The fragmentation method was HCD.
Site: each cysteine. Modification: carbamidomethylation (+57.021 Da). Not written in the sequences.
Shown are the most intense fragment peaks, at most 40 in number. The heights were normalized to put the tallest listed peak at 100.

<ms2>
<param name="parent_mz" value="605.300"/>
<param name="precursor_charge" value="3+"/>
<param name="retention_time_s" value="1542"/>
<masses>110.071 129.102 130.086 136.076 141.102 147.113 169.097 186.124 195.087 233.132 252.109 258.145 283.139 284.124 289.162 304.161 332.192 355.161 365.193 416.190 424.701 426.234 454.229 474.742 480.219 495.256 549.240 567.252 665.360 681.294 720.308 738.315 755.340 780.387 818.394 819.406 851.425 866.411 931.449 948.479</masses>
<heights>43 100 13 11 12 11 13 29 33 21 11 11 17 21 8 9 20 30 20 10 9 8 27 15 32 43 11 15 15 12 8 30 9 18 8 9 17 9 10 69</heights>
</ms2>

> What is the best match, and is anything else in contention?
HGGLDSNGKPADAVYGQK (99%)

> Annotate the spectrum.
y1 (147.113) | y3 (332.192) | y4 (495.256) | y6 (665.360) | y7 (780.387) | y8 (851.425) | y9 (948.479) | y9 2+ (474.742) | b2 (195.087) | b3 (252.109) | b4 (365.193) | b5 (480.219) | b6 (567.252) | b7 (681.294) | b8 (738.315) | b9 (866.411) | y1-H2O (129.102) | y1-NH3 (130.086) | y2-NH3 (258.145) | y9-NH3 (931.449) | b6-H2O (549.240) | b8-H2O (720.308) | b9-H2O 2+ (424.701) | internal PA-CO (141.102) | internal PA (169.097) | internal GK (186.124) | internal PAD (284.124) | internal PADA (355.161) | internal PADAV (454.229) | Imm-H (110.071) | Imm-Y (136.076)

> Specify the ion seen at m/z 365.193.
The peak at m/z 365.193 is the ion b4, which here means the first 4 residues (HGGL), charge 1+.

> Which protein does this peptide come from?
Ras GTPase-activating protein-binding protein 1 (G3BP1, Q13283), residues 42 to 59.